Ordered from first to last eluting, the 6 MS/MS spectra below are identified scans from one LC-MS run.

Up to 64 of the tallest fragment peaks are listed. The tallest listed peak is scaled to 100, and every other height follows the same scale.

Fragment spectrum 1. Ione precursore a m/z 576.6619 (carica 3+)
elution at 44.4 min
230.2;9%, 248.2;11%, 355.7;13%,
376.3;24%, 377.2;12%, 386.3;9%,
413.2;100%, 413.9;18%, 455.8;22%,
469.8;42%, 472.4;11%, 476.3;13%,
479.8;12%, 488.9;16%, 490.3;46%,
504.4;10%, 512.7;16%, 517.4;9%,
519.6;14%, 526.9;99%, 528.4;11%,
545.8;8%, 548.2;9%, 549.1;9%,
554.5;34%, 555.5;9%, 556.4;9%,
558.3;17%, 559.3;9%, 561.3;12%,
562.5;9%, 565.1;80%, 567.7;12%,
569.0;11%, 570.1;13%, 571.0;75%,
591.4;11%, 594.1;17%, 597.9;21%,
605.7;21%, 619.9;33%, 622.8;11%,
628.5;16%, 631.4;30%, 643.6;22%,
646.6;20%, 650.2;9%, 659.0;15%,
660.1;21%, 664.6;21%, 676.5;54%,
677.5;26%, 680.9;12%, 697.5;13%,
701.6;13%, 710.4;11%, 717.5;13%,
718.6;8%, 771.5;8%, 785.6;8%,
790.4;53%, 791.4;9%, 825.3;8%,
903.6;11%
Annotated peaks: [(376.3, "y1"), (490.3, "y2"), (676.5, "y3"), (790.4, "y4"), (903.6, "y5"), (476.3, "b2"), (710.4, "b4"), (355.7, "b4^2+"), (825.3, "b5"), (413.2, "b5^2+"), (469.8, "b6^2+"), (526.9, "b7^2+"), (619.9, "b8^2+"), (571.0, "precursor-H2O^3+"), (677.5, "y3 isotope"), (791.4, "y4 isotope")]
Peptide candidates:
#1 [+229.1629]-VFPHDINWNK[+229.1629] - 0.99
Precursor mass error: +4.5 ppm
Neutral mass: 1726.964 Da

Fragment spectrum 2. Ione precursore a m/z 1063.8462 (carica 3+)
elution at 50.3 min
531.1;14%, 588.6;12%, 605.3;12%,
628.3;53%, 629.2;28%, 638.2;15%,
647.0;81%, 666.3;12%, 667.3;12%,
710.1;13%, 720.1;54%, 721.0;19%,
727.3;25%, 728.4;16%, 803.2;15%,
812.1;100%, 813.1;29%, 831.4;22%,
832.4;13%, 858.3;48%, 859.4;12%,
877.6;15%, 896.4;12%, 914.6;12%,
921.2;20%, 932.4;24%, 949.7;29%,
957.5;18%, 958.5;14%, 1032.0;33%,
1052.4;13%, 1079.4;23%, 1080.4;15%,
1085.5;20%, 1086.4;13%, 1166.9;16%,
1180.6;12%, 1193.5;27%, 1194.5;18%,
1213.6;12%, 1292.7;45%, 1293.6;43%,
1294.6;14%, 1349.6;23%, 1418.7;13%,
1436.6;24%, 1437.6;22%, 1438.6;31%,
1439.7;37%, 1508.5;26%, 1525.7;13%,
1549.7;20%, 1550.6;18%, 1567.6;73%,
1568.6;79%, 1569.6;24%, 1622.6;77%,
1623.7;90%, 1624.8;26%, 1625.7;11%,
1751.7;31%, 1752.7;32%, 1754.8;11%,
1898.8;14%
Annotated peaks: [(628.3, "y5"), (727.3, "y6"), (858.3, "y7"), (957.5, "y8"), (1085.5, "y9"), (1213.6, "y10"), (1438.6, "y12"), (720.1, "y12^2+"), (1525.7, "y13"), (1622.6, "y14"), (812.1, "y14^2+"), (877.6, "y15^2+"), (921.2, "y16^2+"), (949.7, "y17^2+"), (605.3, "b5"), (831.4, "b7"), (932.4, "b8"), (1079.4, "b9"), (1193.5, "b10"), (1292.7, "b11"), (647.0, "b11^2+"), (1349.6, "b12"), (1436.6, "b13"), (1567.6, "b14"), (1751.7, "b16"), (1166.9, "b21^2+"), (1439.7, "b26^2+"), (1418.7, "b13-H2O"), (1508.5, "b27^2+ or y13-NH3"), (629.2, "y5 isotope"), (728.4, "y6 isotope"), (832.4, "b7 isotope"), (859.4, "y7 isotope"), (958.5, "y8 isotope"), (1080.4, "b9 isotope"), (1086.4, "y9 isotope"), (1194.5, "b10 isotope"), (1293.6, "b11 isotope"), (1437.6, "b13 isotope"), (1568.6, "b14 isotope"), (1623.7, "y14 isotope"), (1752.7, "b16 isotope")]
Peptide candidates:
#1 [+229.1629]-SGSSGPETFNVGSMPSPQQQVMVGQMHR - 0.99
Precursor mass error: +5.1 ppm
Neutral mass: 3188.517 Da

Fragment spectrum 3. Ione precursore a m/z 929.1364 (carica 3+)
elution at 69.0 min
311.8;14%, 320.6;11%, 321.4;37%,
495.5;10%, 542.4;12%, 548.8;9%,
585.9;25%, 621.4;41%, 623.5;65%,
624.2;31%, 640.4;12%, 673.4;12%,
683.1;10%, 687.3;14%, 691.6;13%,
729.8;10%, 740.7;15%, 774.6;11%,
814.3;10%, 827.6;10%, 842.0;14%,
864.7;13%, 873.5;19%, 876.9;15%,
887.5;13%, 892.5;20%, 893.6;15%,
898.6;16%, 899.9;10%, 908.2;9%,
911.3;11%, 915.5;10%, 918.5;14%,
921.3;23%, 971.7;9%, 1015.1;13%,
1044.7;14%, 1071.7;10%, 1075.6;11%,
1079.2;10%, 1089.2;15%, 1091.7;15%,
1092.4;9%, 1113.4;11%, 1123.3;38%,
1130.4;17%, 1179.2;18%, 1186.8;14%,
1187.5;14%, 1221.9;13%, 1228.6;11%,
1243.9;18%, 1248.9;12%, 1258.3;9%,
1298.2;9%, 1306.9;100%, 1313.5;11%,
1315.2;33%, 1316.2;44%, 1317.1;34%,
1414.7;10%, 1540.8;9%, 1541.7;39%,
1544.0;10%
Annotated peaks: [(640.4, "y5"), (898.6, "y7"), (623.5, "y10^2+"), (1079.2, "y19^2+"), (1186.8, "y21^2+"), (542.4, "b3"), (814.3, "b6"), (621.4, "b10^2+"), (1540.8, "b13"), (1248.9, "b21^2+"), (1228.6, "y10-NH3")]
Peptide candidates:
#1 [+229.1629]-ALQSGQC[+125.0477]AGAALDVFTEEPPRDR - 0.90
Precursor mass error: +6.1 ppm
Neutral mass: 2784.387 Da

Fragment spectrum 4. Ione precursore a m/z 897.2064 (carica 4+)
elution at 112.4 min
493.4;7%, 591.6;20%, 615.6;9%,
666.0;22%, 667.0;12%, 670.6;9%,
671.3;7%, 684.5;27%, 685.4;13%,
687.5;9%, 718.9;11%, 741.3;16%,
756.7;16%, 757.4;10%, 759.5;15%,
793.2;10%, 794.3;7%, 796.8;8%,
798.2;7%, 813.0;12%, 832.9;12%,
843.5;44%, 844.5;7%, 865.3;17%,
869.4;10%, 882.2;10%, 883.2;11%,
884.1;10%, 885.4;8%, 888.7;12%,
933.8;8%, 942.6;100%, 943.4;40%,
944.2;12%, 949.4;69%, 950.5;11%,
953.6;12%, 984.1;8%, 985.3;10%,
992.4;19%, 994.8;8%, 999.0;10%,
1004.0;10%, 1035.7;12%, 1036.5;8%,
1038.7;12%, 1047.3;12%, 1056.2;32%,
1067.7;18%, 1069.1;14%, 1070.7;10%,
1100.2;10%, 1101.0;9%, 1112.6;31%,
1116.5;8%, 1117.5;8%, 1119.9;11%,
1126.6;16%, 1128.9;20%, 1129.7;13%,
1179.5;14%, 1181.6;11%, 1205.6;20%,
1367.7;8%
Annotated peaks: [(942.6, "y14^2+"), (992.4, "y15^2+"), (1035.7, "y16^2+"), (1100.2, "y17^2+"), (1128.9, "y18^2+"), (1179.5, "y19^2+"), (985.3, "b6"), (493.4, "b6^2+"), (1116.5, "b7")]
Peptide candidates:
#1 [+229.1629]-C[+125.0477]IVDEAMLTGESVPQMK[+229.1629]EPIEDLSPDR - 0.90
Precursor mass error: +4.1 ppm
Neutral mass: 3584.796 Da

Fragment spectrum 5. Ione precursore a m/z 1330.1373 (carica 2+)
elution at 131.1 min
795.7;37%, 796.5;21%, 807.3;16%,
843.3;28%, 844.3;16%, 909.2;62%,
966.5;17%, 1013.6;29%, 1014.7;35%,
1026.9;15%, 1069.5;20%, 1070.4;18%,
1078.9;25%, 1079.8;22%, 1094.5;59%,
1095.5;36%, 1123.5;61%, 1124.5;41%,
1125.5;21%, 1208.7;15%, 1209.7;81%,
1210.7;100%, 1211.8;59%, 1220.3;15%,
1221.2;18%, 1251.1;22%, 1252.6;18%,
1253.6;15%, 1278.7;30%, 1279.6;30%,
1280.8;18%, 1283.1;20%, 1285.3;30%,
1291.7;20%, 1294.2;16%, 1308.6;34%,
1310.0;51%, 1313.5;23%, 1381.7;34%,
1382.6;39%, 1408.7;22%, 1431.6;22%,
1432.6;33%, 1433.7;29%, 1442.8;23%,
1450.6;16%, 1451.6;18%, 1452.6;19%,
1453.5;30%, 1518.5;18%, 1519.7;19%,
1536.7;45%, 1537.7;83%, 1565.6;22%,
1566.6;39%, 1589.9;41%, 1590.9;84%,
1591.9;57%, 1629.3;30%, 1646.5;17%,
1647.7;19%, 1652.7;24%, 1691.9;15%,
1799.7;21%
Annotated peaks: [(1094.5, "y9"), (1278.7, "y11"), (1536.7, "y13"), (1123.5, "b7"), (1252.6, "b8"), (1381.7, "b9"), (1452.6, "b10"), (1565.6, "b11"), (1519.7, "y13-NH3"), (843.3, "b5-H2O"), (1095.5, "y9 isotope"), (1124.5, "b7 isotope"), (1253.6, "b8 isotope")]
Peptide candidates:
#1 [+229.1629]-NAFAC[+125.0477]FDEEAIGTIQEDYLR - 0.90
Precursor mass error: +4.7 ppm
Neutral mass: 2658.260 Da

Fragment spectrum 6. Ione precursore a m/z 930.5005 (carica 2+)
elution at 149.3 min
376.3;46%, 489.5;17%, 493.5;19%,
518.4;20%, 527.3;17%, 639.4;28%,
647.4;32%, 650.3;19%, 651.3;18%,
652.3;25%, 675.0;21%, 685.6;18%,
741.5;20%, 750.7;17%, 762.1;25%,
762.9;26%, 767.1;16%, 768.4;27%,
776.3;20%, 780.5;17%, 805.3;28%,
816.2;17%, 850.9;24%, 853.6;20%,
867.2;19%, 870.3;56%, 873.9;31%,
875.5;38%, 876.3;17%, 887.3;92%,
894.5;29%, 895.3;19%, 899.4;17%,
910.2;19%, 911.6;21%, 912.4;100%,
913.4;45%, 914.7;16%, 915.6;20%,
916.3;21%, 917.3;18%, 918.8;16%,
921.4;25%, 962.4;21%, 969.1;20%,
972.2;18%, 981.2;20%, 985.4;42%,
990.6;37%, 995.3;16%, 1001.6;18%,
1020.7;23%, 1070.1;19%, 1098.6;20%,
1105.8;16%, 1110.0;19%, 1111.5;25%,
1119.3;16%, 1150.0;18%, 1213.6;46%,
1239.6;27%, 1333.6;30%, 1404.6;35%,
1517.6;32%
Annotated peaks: [(376.3, "y1"), (518.4, "y3"), (647.4, "y4"), (875.5, "y6"), (990.6, "y7"), (1333.6, "y9"), (1404.6, "y10"), (1517.6, "y11"), (527.3, "b3"), (870.3, "b5"), (985.4, "b6"), (1098.6, "b7"), (1213.6, "b8"), (921.4, "precursor-H2O^2+"), (876.3, "y6 isotope")]
Peptide candidates:
#1 [+229.1629]-ILAC[+125.0477]DDLDEAAK[+229.1629] - 0.99
Precursor mass error: +6.0 ppm
Neutral mass: 1858.986 Da

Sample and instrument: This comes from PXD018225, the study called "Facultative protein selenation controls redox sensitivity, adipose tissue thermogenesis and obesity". This one is from Mus musculus. Tissue homogenized with TCEP and iodoacetamide or NEM alkylation, LysC/trypsin digestion, C18 SPE; nanoLC C18 180 min gradient, data-dependent MS/MS on Orbitrap (Fusion/Velos), some experiments with TMT SPS-MS3 quantitation. Proteins were digested with trypsin. Fragmentation was carried out by CID, with LTQ Orbitrap Velos as the instrument. Fragment m/z values are accurate only to about 0.5.